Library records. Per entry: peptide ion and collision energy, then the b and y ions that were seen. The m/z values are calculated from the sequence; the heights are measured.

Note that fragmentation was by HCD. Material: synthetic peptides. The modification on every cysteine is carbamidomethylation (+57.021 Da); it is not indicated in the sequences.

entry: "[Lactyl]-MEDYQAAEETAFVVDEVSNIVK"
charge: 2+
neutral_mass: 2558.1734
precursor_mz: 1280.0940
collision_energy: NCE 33
mz: [147.113, 473.308, 560.340, 659.409, 788.451, 903.478, 1002.547, 1101.615, 1248.683, 1319.721, 1749.891]
abundance: [587, 343, 973, 513, 688, 555, 999, 737, 602, 460, 533]
label: ["y1", "y4", "y5", "y6", "y7", "y8", "y9", "y10", "y11", "y12", "y16"]

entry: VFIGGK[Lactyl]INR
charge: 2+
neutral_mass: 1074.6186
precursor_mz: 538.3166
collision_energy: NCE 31
mz: [175.119, 247.144, 289.162, 358.706, 360.228, 402.246, 417.250, 474.271, 488.782, 602.362, 659.383, 716.405, 829.489, 976.557]
abundance: [848, 679, 60, 37, 15, 101, 38, 36, 14, 26, 223, 999, 708, 102]
label: ["y1", "b2", "y2", "y6^2+", "b3", "y3", "b4", "b5", "y8^2+", "y4", "y5", "y6", "y7", "y8"]

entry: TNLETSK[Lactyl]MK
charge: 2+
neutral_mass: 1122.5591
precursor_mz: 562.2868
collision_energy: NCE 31
mz: [147.113, 216.098, 278.153, 329.182, 398.199, 458.225, 478.269, 511.763, 565.301, 666.349, 795.392, 846.420, 908.476, 1022.519]
abundance: [194, 999, 163, 119, 7, 18, 283, 3, 150, 655, 452, 8, 444, 16]
label: ["y1", "b2", "y2", "b3", "y6^2+", "b4", "y3", "y8^2+", "y4", "y5", "y6", "b7", "y7", "y8"]

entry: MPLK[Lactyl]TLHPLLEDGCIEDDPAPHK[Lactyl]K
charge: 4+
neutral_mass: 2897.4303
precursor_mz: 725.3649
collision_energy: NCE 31
mz: [147.113, 242.648, 291.174, 326.692, 327.166, 342.185, 347.229, 375.219, 432.732, 447.249, 461.219, 484.288, 495.776, 542.301, 552.318, 554.767, 581.341, 608.860, 611.309, 643.348, 652.378, 673.381, 719.835, 730.895, 749.430, 756.432, 759.405, 777.349, 851.410, 864.457, 890.786, 893.491, 979.484, 1072.010, 1103.628, 1108.527, 1208.082, 1216.712, 1221.611, 1345.755, 1381.642, 1460.782, 1517.803]
abundance: [187, 36, 146, 7, 5, 214, 273, 999, 72, 101, 9, 123, 80, 78, 72, 12, 711, 250, 20, 39, 103, 185, 20, 109, 735, 33, 305, 11, 51, 142, 14, 270, 358, 3, 44, 265, 51, 33, 35, 32, 2, 22, 9]
label: ["y1", "y3^2+", "y4^2+", "y5^2+", "y8^3+", "b3", "y2", "y6^2+", "y7^2+", "b7^2+", "y11^3+", "y3", "b8^2+", "b4", "b9^2+", "y9^2+", "y4", "b10^2+", "y10^2+", "b5", "y5", "b11^2+", "y12^2+", "b12^2+", "y6", "b6", "b13^2+", "y13^2+", "b22^3+", "y7", "y22^3+", "b7", "y8", "y18^2+", "b9", "y9", "b21^2+", "b10", "y10", "b11", "y11", "b12", "b13"]

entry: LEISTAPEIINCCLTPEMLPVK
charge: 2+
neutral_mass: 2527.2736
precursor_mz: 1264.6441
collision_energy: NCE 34
mz: [147.113, 243.134, 246.181, 343.234, 356.218, 456.318, 587.359, 615.335, 813.454, 914.502, 1027.586, 1187.616, 1347.647, 1461.690, 1574.774, 1913.953]
abundance: [198, 814, 96, 999, 229, 234, 86, 61, 800, 264, 96, 97, 75, 214, 102, 126]
label: ["y1", "b2", "y2", "y3", "b3", "y4", "y5", "b6", "y7", "y8", "y9", "y10", "y11", "y12", "y13", "y16"]

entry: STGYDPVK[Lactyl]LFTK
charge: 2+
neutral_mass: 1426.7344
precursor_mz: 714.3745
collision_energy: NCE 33
mz: [147.113, 189.087, 246.108, 248.160, 395.229, 409.172, 452.779, 508.313, 510.292, 524.199, 708.429, 720.320, 807.497, 904.550, 1019.577, 1182.641, 1239.662]
abundance: [114, 275, 125, 166, 217, 26, 208, 238, 17, 63, 310, 15, 108, 999, 338, 63, 191]
label: ["y1", "b2", "b3", "y2", "y3", "b4", "y7^2+", "y4", "y8^2+", "b5", "y5", "b7", "y6", "y7", "y8", "y9", "y10"]

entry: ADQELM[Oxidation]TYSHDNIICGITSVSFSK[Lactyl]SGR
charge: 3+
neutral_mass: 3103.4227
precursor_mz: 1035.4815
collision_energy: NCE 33
mz: [175.119, 187.071, 232.140, 315.130, 319.172, 444.173, 519.289, 557.257, 606.321, 704.292, 711.286, 753.389, 767.828, 840.421, 939.489, 1026.521, 1127.569, 1240.653, 1297.675, 1421.564, 1534.648, 1647.732]
abundance: [163, 42, 51, 99, 148, 124, 101, 70, 229, 51, 167, 302, 146, 871, 347, 638, 999, 125, 355, 159, 197, 148]
label: ["y1", "b2", "y2", "b3", "y3", "b4", "y4", "b5", "y5", "b6", "b12^2+", "y6", "b13^2+", "y7", "y8", "y9", "y10", "y11", "y12", "b12", "b13", "b14"]

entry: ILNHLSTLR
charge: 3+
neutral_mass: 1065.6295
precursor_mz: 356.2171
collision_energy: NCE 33
mz: [175.119, 227.175, 288.203, 363.716, 389.251, 420.738, 476.283, 477.280, 478.277, 589.367, 591.361, 726.426, 840.469]
abundance: [347, 51, 74, 299, 107, 66, 999, 229, 31, 884, 41, 229, 49]
label: ["y1", "b2", "y2", "y6^2+", "y3", "y7^2+", "y4", "y8^2+", "b4", "y5", "b5", "y6", "y7"]

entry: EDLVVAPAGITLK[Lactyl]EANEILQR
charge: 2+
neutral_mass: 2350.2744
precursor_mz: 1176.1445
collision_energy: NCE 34
mz: [175.119, 245.077, 303.178, 358.161, 416.262, 457.229, 529.346, 556.298, 627.335, 772.431, 843.468, 972.511, 1172.627, 1285.711, 1386.759, 1556.864, 1627.901, 1724.954, 1795.991, 1895.060]
abundance: [266, 351, 58, 656, 114, 298, 115, 99, 78, 111, 176, 149, 238, 202, 367, 214, 73, 999, 320, 101]
label: ["y1", "b2", "y2", "b3", "y3", "b4", "y4", "b5", "b6", "y6", "y7", "y8", "y9", "y10", "y11", "y13", "y14", "y15", "y16", "y17"]

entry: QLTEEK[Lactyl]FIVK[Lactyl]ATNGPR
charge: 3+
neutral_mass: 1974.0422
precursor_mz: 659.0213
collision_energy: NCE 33
mz: [175.119, 242.150, 272.172, 308.164, 329.193, 343.198, 401.203, 408.222, 443.236, 457.756, 472.240, 474.737, 544.284, 601.283, 615.321, 801.399, 815.437, 914.505, 948.467, 1027.589, 1061.551, 1160.620, 1174.658]
abundance: [242, 109, 67, 21, 151, 27, 130, 138, 167, 110, 32, 29, 487, 95, 951, 295, 999, 872, 205, 270, 117, 59, 75]
label: ["y1", "b2", "y2", "y6^2+", "y3", "b3", "b6^2+", "y7^2+", "y4", "y8^2+", "b4", "b7^2+", "y5", "b5", "y6", "b6", "y7", "y8", "b7", "y9", "b8", "b9", "y10"]

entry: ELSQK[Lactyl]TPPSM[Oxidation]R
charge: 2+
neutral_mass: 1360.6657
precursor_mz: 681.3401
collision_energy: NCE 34
mz: [175.119, 243.134, 302.150, 322.154, 330.166, 409.186, 458.225, 506.239, 603.292, 658.341, 704.340, 759.388, 904.456, 1032.514, 1119.546]
abundance: [73, 81, 83, 17, 19, 16, 21, 100, 999, 26, 385, 21, 209, 43, 79]
label: ["y1", "b2", "y5^2+", "y2", "b3", "y3", "b4", "y4", "y5", "b5", "y6", "b6", "y7", "y8", "y9"]

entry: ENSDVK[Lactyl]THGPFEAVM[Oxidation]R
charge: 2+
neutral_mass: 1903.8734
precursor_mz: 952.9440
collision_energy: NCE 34
mz: [175.119, 244.093, 446.152, 492.260, 545.220, 865.424, 888.423, 922.445, 983.443, 1059.504, 1160.552]
abundance: [999, 100, 75, 74, 94, 134, 87, 285, 113, 150, 175]
label: ["y1", "b2", "b4", "y4", "b5", "y7", "y15^2+", "y8", "b8", "y9", "y10"]

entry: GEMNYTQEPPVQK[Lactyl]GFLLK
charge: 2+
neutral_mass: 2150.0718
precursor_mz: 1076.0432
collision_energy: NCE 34
mz: [147.113, 187.071, 260.197, 318.112, 432.155, 577.371, 595.218, 599.863, 777.487, 905.545, 953.367, 1101.667, 1198.719, 1327.762, 1455.821, 1556.868]
abundance: [70, 84, 37, 42, 58, 98, 85, 75, 94, 109, 39, 76, 999, 137, 35, 54]
label: ["y1", "b2", "y2", "b3", "b4", "y5", "b5", "y10^2+", "y6", "y7", "b8", "y9", "y10", "y11", "y12", "y13"]